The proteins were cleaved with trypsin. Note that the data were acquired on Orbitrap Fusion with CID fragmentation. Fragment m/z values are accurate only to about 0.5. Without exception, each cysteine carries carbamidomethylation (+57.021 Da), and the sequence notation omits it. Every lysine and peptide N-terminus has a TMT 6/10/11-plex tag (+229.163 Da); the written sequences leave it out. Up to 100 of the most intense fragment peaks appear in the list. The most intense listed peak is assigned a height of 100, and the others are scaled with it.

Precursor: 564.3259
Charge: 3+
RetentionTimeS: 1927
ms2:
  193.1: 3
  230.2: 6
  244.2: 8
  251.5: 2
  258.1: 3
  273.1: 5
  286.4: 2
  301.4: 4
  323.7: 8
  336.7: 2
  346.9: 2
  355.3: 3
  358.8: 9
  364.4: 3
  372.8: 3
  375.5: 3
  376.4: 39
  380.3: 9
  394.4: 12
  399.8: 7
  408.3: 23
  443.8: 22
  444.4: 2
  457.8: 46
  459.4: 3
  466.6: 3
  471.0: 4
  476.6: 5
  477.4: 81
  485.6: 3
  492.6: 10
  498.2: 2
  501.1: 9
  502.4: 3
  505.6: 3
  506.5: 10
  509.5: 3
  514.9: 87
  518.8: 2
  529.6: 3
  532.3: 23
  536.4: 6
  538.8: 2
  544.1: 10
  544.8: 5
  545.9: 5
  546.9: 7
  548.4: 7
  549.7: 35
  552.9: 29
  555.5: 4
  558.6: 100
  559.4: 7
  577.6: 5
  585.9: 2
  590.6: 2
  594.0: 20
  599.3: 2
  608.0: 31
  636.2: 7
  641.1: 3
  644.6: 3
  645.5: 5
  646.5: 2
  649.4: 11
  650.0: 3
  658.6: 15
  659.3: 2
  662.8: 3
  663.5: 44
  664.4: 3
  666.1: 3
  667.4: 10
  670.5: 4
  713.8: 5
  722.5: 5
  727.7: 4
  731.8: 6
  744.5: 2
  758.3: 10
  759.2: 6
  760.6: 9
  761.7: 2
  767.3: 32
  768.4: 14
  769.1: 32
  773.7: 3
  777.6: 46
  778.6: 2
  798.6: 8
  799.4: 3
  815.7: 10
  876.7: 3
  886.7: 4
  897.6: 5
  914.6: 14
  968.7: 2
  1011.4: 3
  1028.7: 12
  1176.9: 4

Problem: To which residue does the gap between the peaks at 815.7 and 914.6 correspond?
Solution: Here the gap is 98.9, a match for valine (V) with its residue mass of 99.1.

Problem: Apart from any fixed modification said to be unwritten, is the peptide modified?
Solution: None.

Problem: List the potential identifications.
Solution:
  RETQAVNWTK [0.99]

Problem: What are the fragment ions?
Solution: 376.4 is y1, 477.4 is y2, 663.5 is y3, 777.6 is y4, 876.7 is y5, 1176.9 is y8, 744.5 is b4, 815.7 is b5, 408.3 is b5 2+, 914.6 is b6, 457.8 is b6 2+, 1028.7 is b7, 514.9 is b7 2+, 608.0 is b8 2+, 658.6 is b9 2+, 459.4 is y2-H2O, 645.5 is y3-H2O, 760.6 is y4-NH3, 798.6 is b5-NH3, 649.4 is b9-H2O 2+, 558.6 is p-H2O 3+, 664.4 is y3 M+1, 761.7 is y4-NH3 M+1, 778.6 is y4 M+1, 799.4 is b5-NH3 M+1

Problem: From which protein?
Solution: Titin (Ttn, A2ASS6), residues 21316 to 21325.

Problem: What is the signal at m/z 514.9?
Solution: That peak, m/z 514.9, is b7 2+: the first 7 residues (RETQAVN), charge 2+.